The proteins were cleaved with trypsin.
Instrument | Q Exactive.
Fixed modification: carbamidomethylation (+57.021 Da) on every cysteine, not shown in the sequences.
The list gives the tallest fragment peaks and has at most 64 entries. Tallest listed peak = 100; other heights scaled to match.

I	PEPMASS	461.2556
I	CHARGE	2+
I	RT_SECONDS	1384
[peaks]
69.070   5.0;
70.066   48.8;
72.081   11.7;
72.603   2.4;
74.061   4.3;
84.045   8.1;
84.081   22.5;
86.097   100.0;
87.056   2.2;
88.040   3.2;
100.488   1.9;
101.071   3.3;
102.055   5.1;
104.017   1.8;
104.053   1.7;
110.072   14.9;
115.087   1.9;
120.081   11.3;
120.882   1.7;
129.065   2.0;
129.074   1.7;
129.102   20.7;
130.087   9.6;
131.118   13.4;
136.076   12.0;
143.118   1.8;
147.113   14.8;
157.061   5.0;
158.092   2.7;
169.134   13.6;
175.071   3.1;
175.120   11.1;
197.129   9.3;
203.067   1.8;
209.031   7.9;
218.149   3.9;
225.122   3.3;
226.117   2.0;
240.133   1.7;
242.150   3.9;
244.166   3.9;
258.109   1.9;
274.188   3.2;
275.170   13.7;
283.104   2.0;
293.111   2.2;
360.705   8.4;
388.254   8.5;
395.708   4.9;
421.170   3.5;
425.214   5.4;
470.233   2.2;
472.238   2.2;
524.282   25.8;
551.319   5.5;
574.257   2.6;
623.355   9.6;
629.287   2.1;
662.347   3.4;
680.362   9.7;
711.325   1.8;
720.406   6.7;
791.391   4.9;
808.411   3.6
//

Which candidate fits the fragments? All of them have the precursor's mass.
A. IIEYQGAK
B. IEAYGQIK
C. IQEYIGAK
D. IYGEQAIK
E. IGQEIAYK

It's C: IQEYIGAK.

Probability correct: 99%
Ion assignments: 84.045 -> imm E-H2O | 84.081 -> imm K-NH3 | 86.097 -> imm L/I | 101.071 -> imm Q | 102.055 -> imm E | 129.102 -> y1-H2O | 130.087 -> y1-NH3 | 136.076 -> imm Y | 147.113 -> y1 | 218.149 -> y2 | 225.122 -> b2-NH3 | 242.150 -> b2 | 275.170 -> y3 | 388.254 -> y4 | 395.708 -> y7-H2O^2 | 421.170 -> int. QEY | 551.319 -> y5 | 662.347 -> y6-H2O | 680.362 -> y6 | 791.391 -> y7-NH3 | 808.411 -> y7